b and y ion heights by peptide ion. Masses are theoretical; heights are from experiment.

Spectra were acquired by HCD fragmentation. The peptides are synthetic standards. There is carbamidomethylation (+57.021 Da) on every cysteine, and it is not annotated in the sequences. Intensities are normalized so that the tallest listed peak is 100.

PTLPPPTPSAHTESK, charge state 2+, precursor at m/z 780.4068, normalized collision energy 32
[147.113, 12] [y1+] [199.108, 19] [b2+] [234.145, 10] [y2+] [312.192, 6] [b3+] [527.762, 10] [y10++] [576.288, 88] [y11++] [624.815, 100] [y12++] [856.416, 15] [y8+] [1054.516, 27] [y10+] [1151.569, 53] [y11+]
[1248.622, 48] [y12+]

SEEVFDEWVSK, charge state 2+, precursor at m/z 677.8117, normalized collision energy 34
[147.113, 7] [y1+] [217.082, 100] [b2+] [234.145, 33] [y2+] [333.213, 20] [y3+] [346.124, 59] [b3+] [445.193, 6] [b4+] [455.719, 2] [y7++] [519.293, 20] [y4+] [648.335, 16] [y5+] [763.362, 23] [y6+]
[910.430, 52] [y7+] [1009.499, 20] [y8+] [1138.542, 17] [y9+]

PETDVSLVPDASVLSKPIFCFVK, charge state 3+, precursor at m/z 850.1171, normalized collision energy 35
[147.113, 38] [y1+] [197.128, 32] [y3++] [227.103, 100] [b2+] [246.181, 13] [y2+] [328.150, 29] [b3+] [393.250, 15] [y3+] [443.177, 88] [b4+] [542.246, 36] [b5+] [553.280, 18] [y4+] [629.278, 10] [b6+]
[700.349, 20] [y5+] [712.902, 10] [y12++] [742.362, 25] [b7+] [813.433, 13] [y6+] [841.430, 30] [b8+] [854.461, 62] [y15++] [903.995, 21] [y16++] [910.486, 89] [y7+] [1038.580, 15] [y8+] [1125.613, 45] [y9+]
[1238.697, 30] [y10+] [1707.914, 26] [y15+]

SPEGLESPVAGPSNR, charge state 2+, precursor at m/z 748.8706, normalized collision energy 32
[175.119, 8] [y1+] [185.092, 31] [b2+] [289.162, 2] [y2+] [314.135, 19] [b3+] [371.156, 25] [b4+] [376.194, 1] [y3+] [399.217, 3] [y8++] [442.733, 2] [y9++] [473.247, 13] [y4+] [484.240, 22] [b5+]
[530.268, 38] [y5+] [601.305, 33] [y6+] [613.283, 22] [b6+] [656.828, 1] [y13++] [700.315, 9] [b7+] [705.355, 10] [y14++] [797.426, 100] [y8+] [884.458, 82] [y9+] [896.436, 3] [b9+] [967.473, 4] [b10+]
[1013.501, 71] [y10+] [1024.495, 1] [b11+] [1126.585, 16] [y11+] [1183.607, 41] [y12+] [1312.649, 20] [y13+]

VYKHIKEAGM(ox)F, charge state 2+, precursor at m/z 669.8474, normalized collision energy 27
[263.139, 10] [b2+] [313.122, 10] [y2+] [370.143, 13] [y3+] [391.234, 11] [b3+] [441.180, 9] [y4+] [474.734, 13] [y8++] [528.293, 13] [b4+] [538.781, 53] [y9++] [587.308, 59] [b10++] [620.313, 38] [y10++]
[641.377, 28] [b5+] [698.318, 52] [y6+] [811.402, 31] [y7+] [898.515, 11] [b7+] [948.461, 100] [y8+] [969.552, 16] [b8+] [1076.556, 26] [y9+]

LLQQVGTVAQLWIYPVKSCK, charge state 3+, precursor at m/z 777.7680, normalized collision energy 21
[147.113, 5] [y1+] [227.175, 16] [b2+] [355.234, 22] [b3+] [483.293, 14] [b4+] [582.361, 24] [b5+] [718.392, 8] [y6+] [746.903, 13] [y12++] [796.437, 9] [y13++] [846.961, 9] [y14++] [875.471, 100] [y15++]
[925.006, 24] [y16++] [989.035, 42] [y17++] [1053.064, 24] [y18++]

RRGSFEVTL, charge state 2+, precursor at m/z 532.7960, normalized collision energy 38
[132.102, 11] [y1+] [229.135, 2] [b4++] [233.150, 25] [y2+] [302.669, 4] [b5++] [313.210, 3] [b2+] [367.191, 100] [b6++] [416.725, 17] [b7++] [467.249, 11] [b8++] [604.331, 4] [b5+] [733.374, 14] [b6+]
[832.442, 3] [b7+]

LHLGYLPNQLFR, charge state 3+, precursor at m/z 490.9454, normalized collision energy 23
[175.119, 3] [y1+] [251.150, 5] [b2+] [282.169, 3] [y4++] [322.187, 14] [y2+] [349.205, 6] [b6++] [364.234, 3] [b3+] [387.716, 96] [y6++] [397.732, 9] [b7++] [421.256, 2] [b4+] [435.271, 25] [y3+]
[444.259, 4] [y7++] [454.753, 6] [b8++] [518.782, 7] [b9++] [563.330, 33] [y4+] [575.324, 3] [b10++] [584.319, 54] [b5+] [677.373, 18] [y5+] [679.372, 2] [y11++] [697.403, 100] [b6+] [774.426, 44] [y6+]
[908.499, 4] [b8+]

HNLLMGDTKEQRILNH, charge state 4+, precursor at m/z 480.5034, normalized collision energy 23
[156.077, 100] [y1+] [239.642, 3] [b4++] [252.109, 9] [b2+] [333.673, 3] [b6++] [365.193, 23] [b3+] [380.216, 94] [y9+++] [390.727, 26] [y6++] [418.558, 6] [y10+++] [437.565, 10] [y11+++] [441.711, 3] [b8++]
[455.249, 16] [y7++] [475.242, 11] [b12+++] [478.277, 45] [b4+] [518.940, 5] [y13+++] [556.635, 13] [y14+++] [569.820, 10] [y9++] [570.279, 18] [b10++] [588.646, 25] [b15+++] [594.649, 17] [y15+++] [609.318, 21] [b5+]
[627.333, 13] [y10++] [655.844, 50] [y11++] [721.364, 26] [y12++] [777.906, 4] [y13++] [781.366, 28] [b7+]

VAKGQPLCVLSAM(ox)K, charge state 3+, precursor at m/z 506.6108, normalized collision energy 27
[147.113, 3] [y1+] [171.113, 8] [b2+] [242.648, 2] [b5++] [283.154, 5] [y5++] [291.174, 46] [b6++] [294.148, 10] [y2+] [299.208, 2] [b3+] [332.689, 3] [y6++] [347.716, 17] [b7++] [356.229, 6] [b4+]
[365.185, 11] [y3+] [412.704, 12] [y7++] [427.731, 18] [b8++] [452.217, 55] [y4+] [469.246, 1] [y8++] [477.266, 6] [b9++] [484.288, 60] [b5+] [517.772, 17] [y9++] [533.807, 1] [b10++] [565.301, 79] [y5+]
[581.341, 16] [b6+] [664.370, 63] [y6+] [674.360, 14] [y12++] [686.360, 1] [b13++] [694.425, 30] [b7+] [709.878, 14] [y13++] [824.400, 100] [y7+] [854.455, 20] [b8+] [937.485, 3] [y8+] [953.524, 10] [b9+]
[1034.537, 2] [y9+] [1219.617, 1] [y11+]

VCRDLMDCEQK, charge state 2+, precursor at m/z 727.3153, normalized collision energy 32
[147.113, 56] [y1+] [275.171, 28] [y2+] [416.207, 13] [b3+] [531.234, 37] [b4+] [564.245, 50] [y4+] [644.318, 15] [b5+] [679.272, 17] [y5+] [775.359, 42] [b6+] [890.386, 100] [b7+] [1050.417, 32] [b8+]
[1179.459, 97] [b9+] [1307.518, 27] [b10+]

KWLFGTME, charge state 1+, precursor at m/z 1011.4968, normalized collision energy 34
[148.060, 8] [y1+] [279.101, 50] [y2+] [315.182, 29] [b2+] [380.149, 13] [y3+] [428.266, 100] [b3+] [437.170, 24] [y4+] [575.334, 64] [b4+] [584.238, 34] [y5+] [632.355, 29] [b5+] [697.323, 25] [y6+]
[733.403, 35] [b6+] [864.444, 34] [b7+] [883.402, 10] [y7+]

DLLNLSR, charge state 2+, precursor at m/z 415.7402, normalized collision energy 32
[175.119, 14] [y1+] [229.118, 31] [b2+] [262.151, 12] [y2+] [301.685, 1] [y5++] [342.202, 2] [b3+] [375.235, 19] [y3+] [456.245, 1] [b4+] [489.278, 81] [y4+] [569.329, 1] [b5+] [602.362, 100] [y5+]
[715.446, 1] [y6+]

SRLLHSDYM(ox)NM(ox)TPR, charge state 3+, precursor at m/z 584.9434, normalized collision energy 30
[175.119, 8] [y1+] [244.140, 4] [b2+] [272.172, 20] [y2+] [304.187, 42] [b5++] [317.652, 2] [y5++] [347.703, 24] [b6++] [357.224, 4] [b3+] [373.219, 13] [y3+] [391.170, 2] [y6++] [405.217, 100] [b7++]
[470.309, 36] [b4+] [486.749, 29] [b8++] [520.255, 11] [y4+] [560.266, 24] [b9++] [573.731, 3] [y9++] [607.367, 34] [b5+] [617.288, 10] [b10++] [634.298, 33] [y5+] [642.261, 5] [y10++] [690.805, 4] [b11++]
[694.399, 3] [b6+] [741.329, 2] [b12++] [781.333, 15] [y6+] [809.426, 20] [b7+] [944.396, 10] [y7+] [1059.423, 6] [y8+] [1119.525, 1] [b9+] [1146.455, 7] [y9+]